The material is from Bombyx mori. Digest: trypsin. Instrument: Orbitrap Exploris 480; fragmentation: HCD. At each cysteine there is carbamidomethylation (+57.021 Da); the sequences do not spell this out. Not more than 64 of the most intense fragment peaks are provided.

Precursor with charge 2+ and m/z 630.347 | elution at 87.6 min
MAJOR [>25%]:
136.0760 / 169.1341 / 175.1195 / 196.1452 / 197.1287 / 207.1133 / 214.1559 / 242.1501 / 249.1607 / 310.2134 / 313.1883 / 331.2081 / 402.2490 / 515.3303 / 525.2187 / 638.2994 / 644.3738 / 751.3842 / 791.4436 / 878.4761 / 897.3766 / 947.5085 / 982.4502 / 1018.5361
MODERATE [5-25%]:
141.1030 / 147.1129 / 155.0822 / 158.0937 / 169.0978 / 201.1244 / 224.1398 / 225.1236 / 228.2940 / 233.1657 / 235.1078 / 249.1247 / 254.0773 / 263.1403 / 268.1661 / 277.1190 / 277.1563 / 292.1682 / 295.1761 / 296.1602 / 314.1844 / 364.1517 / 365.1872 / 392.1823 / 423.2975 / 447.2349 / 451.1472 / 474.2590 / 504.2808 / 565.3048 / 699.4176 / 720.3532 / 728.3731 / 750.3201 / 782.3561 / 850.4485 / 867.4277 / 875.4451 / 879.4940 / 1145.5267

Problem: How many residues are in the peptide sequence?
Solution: Residue count: 11.

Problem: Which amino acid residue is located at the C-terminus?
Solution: Residue: lysine (K).

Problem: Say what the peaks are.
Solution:
  147.1129 y1
  365.1872 y3
  525.2187 y4
  638.2994 y5
  751.3842 y6
  850.4485 y7
  947.5085 y8
  474.2590 y8^2
  1018.5361 y9
  242.1501 b2
  313.1883 b3
  224.1398 b2-18
  225.1236 b2-17
  295.1761 b3-18
  296.1602 b3-17
  878.4761 b8-17
  214.1559 a2
  268.1661 int APV
  310.2134 int PVL
  423.2975 int PVLI

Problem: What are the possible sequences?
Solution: {"QLAPVLICSMK": 0.99}
Likely interfering peptide: FKGNYGDDISFELAGVR (3+, m/z 629.98): y1 175.1195, y3 331.2081, y4 402.2490, b4 447.2349, y5 515.3303, y6 644.3738, y7 791.4436, b8 897.3766